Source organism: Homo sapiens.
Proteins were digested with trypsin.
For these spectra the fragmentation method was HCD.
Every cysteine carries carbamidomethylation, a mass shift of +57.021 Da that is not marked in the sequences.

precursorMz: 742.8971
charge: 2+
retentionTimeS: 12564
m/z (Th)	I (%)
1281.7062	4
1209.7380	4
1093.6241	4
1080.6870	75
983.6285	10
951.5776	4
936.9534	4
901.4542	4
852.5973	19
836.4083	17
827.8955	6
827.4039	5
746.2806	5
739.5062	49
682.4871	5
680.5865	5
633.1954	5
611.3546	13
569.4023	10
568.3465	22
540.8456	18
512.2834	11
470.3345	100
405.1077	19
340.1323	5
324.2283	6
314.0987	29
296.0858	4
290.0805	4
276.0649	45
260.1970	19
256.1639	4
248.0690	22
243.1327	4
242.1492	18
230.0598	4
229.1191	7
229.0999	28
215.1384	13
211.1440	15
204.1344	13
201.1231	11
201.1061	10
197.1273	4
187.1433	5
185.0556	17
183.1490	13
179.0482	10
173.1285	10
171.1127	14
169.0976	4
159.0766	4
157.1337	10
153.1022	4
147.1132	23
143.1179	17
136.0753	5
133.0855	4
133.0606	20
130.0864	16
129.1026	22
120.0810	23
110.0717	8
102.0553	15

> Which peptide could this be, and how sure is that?
N[Deamidated]CEPMIGLVPILK (prob. 0.99)

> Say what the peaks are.
470.33 [y4], 1080.69 [y10], 739.51 [y7], 276.06 [b2], 229.10 [internal PM], 147.11 [y1], 129.10 [y1-H2O], 248.07 [a2], 405.11 [b3], 852.60 [y8], 260.20 [y2], 540.85 [y10++], 143.12 [internal IG-CO], 130.09 [y1-NH3], 102.06 [imm E], 211.14 [internal PI], 171.11 [internal IG], 183.15 [internal PI-CO], 611.35 [internal PMIGLV], 983.63 [y9], 569.40 [y5], 201.11 [internal PM-CO], 324.23 [internal PIL], 682.49 [y6], 746.28 [b6], 633.20 [b5], 197.13 [internal VP], 290.08 [internal CE], 1209.74 [y11]

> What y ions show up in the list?
y1, y2, y4, y5, y6, y7, y8, y9, y10 and y11.

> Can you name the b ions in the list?
b2, b3, b5 and b6.